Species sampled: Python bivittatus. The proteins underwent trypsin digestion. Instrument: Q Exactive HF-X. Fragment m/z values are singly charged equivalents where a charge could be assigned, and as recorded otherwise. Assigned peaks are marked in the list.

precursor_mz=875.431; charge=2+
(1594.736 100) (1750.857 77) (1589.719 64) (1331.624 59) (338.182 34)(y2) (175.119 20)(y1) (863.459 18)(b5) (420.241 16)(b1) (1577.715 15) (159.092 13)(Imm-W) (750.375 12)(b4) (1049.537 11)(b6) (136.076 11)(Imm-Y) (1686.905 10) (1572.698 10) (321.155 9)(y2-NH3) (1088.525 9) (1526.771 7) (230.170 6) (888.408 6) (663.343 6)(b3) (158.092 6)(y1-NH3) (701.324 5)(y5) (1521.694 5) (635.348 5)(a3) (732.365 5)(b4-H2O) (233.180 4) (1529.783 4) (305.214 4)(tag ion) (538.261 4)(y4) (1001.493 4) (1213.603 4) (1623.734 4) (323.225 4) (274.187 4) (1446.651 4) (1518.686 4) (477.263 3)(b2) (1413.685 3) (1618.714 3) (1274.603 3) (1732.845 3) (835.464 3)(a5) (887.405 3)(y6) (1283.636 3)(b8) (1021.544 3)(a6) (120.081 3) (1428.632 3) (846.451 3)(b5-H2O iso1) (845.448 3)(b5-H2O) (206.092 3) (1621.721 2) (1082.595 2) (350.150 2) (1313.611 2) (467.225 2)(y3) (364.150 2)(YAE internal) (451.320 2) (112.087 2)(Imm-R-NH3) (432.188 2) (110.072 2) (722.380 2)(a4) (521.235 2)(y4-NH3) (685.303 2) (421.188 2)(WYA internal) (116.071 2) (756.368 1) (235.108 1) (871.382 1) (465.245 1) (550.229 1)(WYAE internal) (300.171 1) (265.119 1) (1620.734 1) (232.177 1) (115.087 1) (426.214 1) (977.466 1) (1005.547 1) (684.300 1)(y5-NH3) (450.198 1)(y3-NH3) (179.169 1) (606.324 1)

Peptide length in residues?
The peptide is 11 residues long.

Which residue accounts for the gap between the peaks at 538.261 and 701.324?
The gap equals 163.063 and corresponds to tyrosine (Y), which has a residue mass of 163.063.

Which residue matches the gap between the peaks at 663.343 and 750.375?
Here the gap is 87.032, a match for serine (S) with its residue mass of 87.032.

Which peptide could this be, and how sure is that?
(+304.21)-DGWSIWYAEYR (prob. 0.99)